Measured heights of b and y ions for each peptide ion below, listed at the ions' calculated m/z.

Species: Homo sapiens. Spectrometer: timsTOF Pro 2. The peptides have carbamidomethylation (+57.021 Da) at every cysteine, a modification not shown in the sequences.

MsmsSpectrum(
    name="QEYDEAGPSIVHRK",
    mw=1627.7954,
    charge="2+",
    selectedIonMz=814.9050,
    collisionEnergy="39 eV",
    x=[303.214, 440.273, 539.341, 652.425, 739.457, 836.510, 893.532, 977.385, 1326.596, 1371.702, 1500.744],
    rel_int=[97, 93, 98, 71, 59, 67, 51, 100, 49, 9, 71],
    ion=["y2", "y3", "y4", "y5", "y6", "y7", "y8", "b9", "b12", "y12", "y13"]
)

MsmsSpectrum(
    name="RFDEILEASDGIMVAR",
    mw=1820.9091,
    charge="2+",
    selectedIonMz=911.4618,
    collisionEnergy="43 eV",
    x=[246.156, 304.177, 345.224, 419.204, 476.265, 548.246, 646.370, 661.330, 761.397, 774.414, 848.429, 903.457, 919.467, 974.494, 1048.509, 1061.526, 1161.593, 1176.553, 1233.575, 1274.677, 1346.659, 1403.720, 1576.768, 1647.805, 1665.815],
    rel_int=[33, 29, 39, 66, 24, 25, 100, 26, 28, 42, 24, 42, 46, 24, 14, 13, 21, 32, 16, 31, 7, 47, 13, 27, 14],
    ion=["y2", "b2", "y3", "b3", "y4", "b4", "y6", "b5", "y7", "b6", "y8", "b7", "y9", "b8", "y10", "b9", "y11", "b10", "b11", "y12", "b12", "y13", "b14", "b15", "y15"]
)

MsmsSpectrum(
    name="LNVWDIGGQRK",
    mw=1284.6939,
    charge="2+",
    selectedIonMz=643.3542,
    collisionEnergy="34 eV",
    x=[327.203, 513.282, 545.315, 628.309, 658.399, 773.426, 959.506, 1058.574, 1172.617],
    rel_int=[86, 53, 100, 48, 52, 36, 19, 57, 51],
    ion=["b3", "b4", "y5", "b5", "y6", "y7", "y8", "y9", "y10"]
)

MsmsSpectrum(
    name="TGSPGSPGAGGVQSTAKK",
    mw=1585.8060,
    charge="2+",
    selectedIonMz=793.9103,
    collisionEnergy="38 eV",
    x=[584.267, 662.383, 925.437, 946.532, 1003.553, 1100.606],
    rel_int=[58, 63, 100, 47, 41, 27],
    ion=["b7", "y6", "b12", "y10", "y11", "y12"]
)

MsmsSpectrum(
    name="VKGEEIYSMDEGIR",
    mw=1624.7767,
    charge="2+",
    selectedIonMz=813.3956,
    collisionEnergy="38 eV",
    x=[414.235, 474.267, 543.277, 589.294, 656.361, 807.367, 819.425, 970.430, 1037.497, 1083.514, 1152.524, 1212.557, 1341.599, 1398.621, 1451.672],
    rel_int=[50, 100, 26, 57, 96, 34, 58, 65, 25, 40, 54, 39, 30, 43, 31],
    ion=["b4", "y4", "b5", "y5", "b6", "y7", "b7", "y8", "b9", "y9", "b10", "y10", "y11", "y12", "b13"]
)

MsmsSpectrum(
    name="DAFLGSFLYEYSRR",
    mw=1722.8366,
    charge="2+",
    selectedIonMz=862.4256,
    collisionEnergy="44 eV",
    x=[334.140, 504.245, 581.315, 710.358, 738.346, 851.430, 873.421, 986.505, 1014.493, 1277.627, 1549.732],
    rel_int=[75, 91, 79, 28, 59, 100, 73, 87, 98, 63, 88],
    ion=["b3", "b5", "y4", "y5", "b7", "b8", "y6", "y7", "b9", "y10", "b13"]
)

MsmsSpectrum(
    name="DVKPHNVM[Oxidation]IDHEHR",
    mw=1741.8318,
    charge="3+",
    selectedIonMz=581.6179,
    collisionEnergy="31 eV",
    x=[289.643, 347.157, 440.250, 441.220, 477.217, 651.817, 693.306, 700.828, 806.390, 953.426, 1050.540, 1303.596],
    rel_int=[82, 32, 100, 63, 96, 75, 36, 65, 67, 38, 39, 26],
    ion=["y4++", "y5++", "b4", "y3", "y7++", "b11++", "y5", "y11++", "y6", "y7", "b9", "y10"]
)

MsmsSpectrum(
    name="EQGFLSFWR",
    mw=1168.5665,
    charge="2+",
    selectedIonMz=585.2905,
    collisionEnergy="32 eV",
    x=[315.130, 361.198, 508.267, 595.299, 708.383, 855.451, 912.473],
    rel_int=[48, 28, 73, 81, 66, 59, 100],
    ion=["b3", "y2", "y3", "y4", "y5", "y6", "y7"]
)

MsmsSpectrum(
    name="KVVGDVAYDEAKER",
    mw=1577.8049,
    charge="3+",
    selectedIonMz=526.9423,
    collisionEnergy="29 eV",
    x=[304.162, 327.239, 432.257, 491.235, 499.287, 503.294, 598.283, 598.356, 626.794, 632.336, 669.393, 676.328, 725.862, 747.363, 832.456, 910.427, 947.483, 981.464, 1076.526, 1080.532, 1195.559, 1252.580],
    rel_int=[32, 33, 53, 16, 40, 31, 35, 40, 95, 55, 25, 67, 60, 100, 49, 48, 17, 21, 32, 30, 28, 7],
    ion=["y2", "b3", "y3", "y8++", "b5", "y4", "y10++", "b6", "y11++", "y5", "b7", "y12++", "y13++", "y6", "b8", "y7", "b9", "y8", "b10", "y9", "y10", "y11"]
)